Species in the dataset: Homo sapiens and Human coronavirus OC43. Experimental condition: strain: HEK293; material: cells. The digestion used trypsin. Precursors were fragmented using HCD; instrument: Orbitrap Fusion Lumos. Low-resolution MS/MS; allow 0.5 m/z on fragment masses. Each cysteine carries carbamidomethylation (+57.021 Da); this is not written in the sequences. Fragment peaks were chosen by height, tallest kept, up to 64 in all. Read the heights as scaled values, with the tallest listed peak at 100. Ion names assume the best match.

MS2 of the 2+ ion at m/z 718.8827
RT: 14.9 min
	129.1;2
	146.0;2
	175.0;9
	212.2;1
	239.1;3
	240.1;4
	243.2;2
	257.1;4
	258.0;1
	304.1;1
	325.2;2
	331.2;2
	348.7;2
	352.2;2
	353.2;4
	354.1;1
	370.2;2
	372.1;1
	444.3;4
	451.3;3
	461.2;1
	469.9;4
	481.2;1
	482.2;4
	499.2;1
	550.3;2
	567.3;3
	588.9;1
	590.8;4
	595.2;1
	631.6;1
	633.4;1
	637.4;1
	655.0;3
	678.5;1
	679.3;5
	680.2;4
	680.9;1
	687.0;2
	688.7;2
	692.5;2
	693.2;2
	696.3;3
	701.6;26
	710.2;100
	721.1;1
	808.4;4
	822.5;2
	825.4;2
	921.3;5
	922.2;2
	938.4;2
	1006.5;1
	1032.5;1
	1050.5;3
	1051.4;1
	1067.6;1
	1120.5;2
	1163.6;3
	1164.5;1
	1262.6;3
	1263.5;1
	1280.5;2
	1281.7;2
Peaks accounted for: y1 +R = 175.0 | y2 +R = 331.2 | y4 +VH = 567.3 | y5 +E = 696.3 | y7 +LE = 938.4 | y7^2 = 469.9 | y9^2 +LE = 590.8 | y10^2 +Q = 655.0 | b2 +QQ = 257.1 | b10 = 1262.6 | y3-17 = 451.3 | y5-17 = 679.3 | y6-17 = 808.4 | y7-17 = 921.3 | y8-17 = 1050.5 | y9-17 = 1163.6 | b2-18 = 239.1 | b2-17 = 240.1 | b3-17 = 353.2 | b4-17 = 482.2 | precursor-18^2 = 710.2 | b3-17 13C = 354.1 | y7-17 13C = 922.2 | y8-17 13C = 1051.4 | y9-17 13C = 1164.5 | b10 13C = 1263.5
Assignment: QQLELEEVHRR
Est. probability: 0.99
Modified residues: none; Chemical formula: C60H101N21O20; Monoisotopic mass: 1435.7532 Da; Mass error: -1.6 ppm; Share of listed intensity explained: 67%; Protein: Centrosomal protein of 131 kDa (CEP131, Q9UPN4); Protein's organism: Homo sapiens